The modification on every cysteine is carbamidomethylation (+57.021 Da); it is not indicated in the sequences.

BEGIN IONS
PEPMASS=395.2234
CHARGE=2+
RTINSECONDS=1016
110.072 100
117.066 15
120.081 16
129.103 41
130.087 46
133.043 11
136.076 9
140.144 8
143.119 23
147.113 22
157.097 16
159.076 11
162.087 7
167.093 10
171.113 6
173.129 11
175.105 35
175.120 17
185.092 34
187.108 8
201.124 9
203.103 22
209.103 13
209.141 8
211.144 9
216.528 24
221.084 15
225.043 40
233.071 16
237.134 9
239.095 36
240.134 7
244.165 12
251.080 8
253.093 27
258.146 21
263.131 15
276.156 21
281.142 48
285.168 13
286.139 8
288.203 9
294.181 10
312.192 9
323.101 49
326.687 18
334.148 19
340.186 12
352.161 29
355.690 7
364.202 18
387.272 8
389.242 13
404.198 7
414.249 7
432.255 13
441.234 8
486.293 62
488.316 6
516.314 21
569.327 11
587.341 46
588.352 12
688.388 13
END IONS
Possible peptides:
1. TTTPLEK 99%
Mods: none
Monoisotopic mass: 788.4280 Da
Neutral mass: 788.432 Da
Residues whose order the peaks leave open: none
Assignments:
- 129.103: y1-H2O
- 130.087: y1-NH3
- 147.113: y1
- 185.092: b2-H2O
- 203.103: b2
- 258.146: y2-H2O
- 276.156: y2
- 285.168: y5-H2O++
- 286.139: b3-H2O
- 294.181: internal TPL-H2O
- 312.192: internal TPL
- 340.186: internal PLE
- 389.242: y3
- 441.234: internal TPLE
- 486.293: y4
- 569.327: y5-H2O
- 587.341: y5
- 688.388: y6

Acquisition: The origin of the sample is Homo sapiens. Peptides were generated by digestion with trypsin. Acquired on Q Exactive with HCD.